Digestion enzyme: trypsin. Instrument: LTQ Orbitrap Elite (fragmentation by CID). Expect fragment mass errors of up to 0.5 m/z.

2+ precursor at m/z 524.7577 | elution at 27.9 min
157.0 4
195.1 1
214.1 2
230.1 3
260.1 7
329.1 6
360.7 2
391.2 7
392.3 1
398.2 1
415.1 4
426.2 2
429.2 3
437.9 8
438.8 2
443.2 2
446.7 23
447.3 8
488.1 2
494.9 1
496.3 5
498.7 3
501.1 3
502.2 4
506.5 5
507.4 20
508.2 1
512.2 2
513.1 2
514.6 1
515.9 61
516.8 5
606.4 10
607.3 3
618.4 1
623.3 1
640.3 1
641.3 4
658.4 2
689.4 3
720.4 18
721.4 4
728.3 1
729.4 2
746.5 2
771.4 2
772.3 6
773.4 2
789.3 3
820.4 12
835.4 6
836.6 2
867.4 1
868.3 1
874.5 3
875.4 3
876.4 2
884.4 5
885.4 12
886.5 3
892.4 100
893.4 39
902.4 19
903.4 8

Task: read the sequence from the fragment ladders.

The uncharged mass of the precursor at m/z 524.7577 (2+) is 1047.501 Da.

In the y series, reading runs from the C-terminus and begins at water plus a proton (19.018):
y2 260.1: +241.1 = a gap that may be K/Q + L/I (this step gives no order)
y3 391.2: +131.1 = M
y5 606.4: +215.2 = a gap that may be K/Q + S, or N + T (this step gives no order)
y6 720.4: +114.0 = N
y7 835.4: +115.0 = D
y8 892.4: +57.0 = G
Intact peptide (MH+) less the final y ion: 156.1 = a gap that may be R, or G + V (this step gives no order)

With a proton (1.007) as the starting point, the b ladder from the N-terminus reads:
b(n) 157.0: +156.0 = a gap that may be R, or G + V (this step gives no order)
b(n) 214.1: +57.1 = G
b(n) 329.1: +115.0 = D
b(n) 443.2: +114.1 = N
b(n) 658.4: +215.2 = a gap that may be K/Q + S, or N + T (this step gives no order)
b(n) 789.3: +130.9 = M
b(n) 902.4: +113.1 = L/I
Step from the last b ion to MH+ less water: 128.1 = K/Q

From these steps alone: <gap 156.0>GDN<gap 215.2>ML(K/Q). L is written for L/I.

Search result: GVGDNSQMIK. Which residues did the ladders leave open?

156.0: GV, 156.090 by calculation
215.2: SQ, 215.091 by calculation
Calculated mass 1047.502 Da; observed 1047.501 Da.

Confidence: 0.99
Ion assignments: {"b2": 157.0, "b3": 214.1, "y2": 260.1, "b4": 329.1, "y3": 391.2, "y3 M+1": 392.3, "a5": 415.1, "b5": 443.2, "y8(2+)": 446.7, "y9(2+)": 496.3, "precursor-H2O(2+)": 515.9, "y5": 606.4, "y5 M+1": 607.3, "b7-NH3": 641.3, "b7": 658.4, "y6": 720.4, "y6 M+1": 721.4, "b8-NH3": 772.3, "b8-NH3 M+1": 773.4, "b8": 789.3, "y7": 835.4, "y7 M+1": 836.6, "y8-NH3": 875.4, "y8-NH3 M+1": 876.4, "b9-H2O": 884.4, "b9-NH3": 885.4, "b9-NH3 M+1": 886.5, "y8": 892.4, "y8 M+1": 893.4, "b9": 902.4, "b9 M+1": 903.4}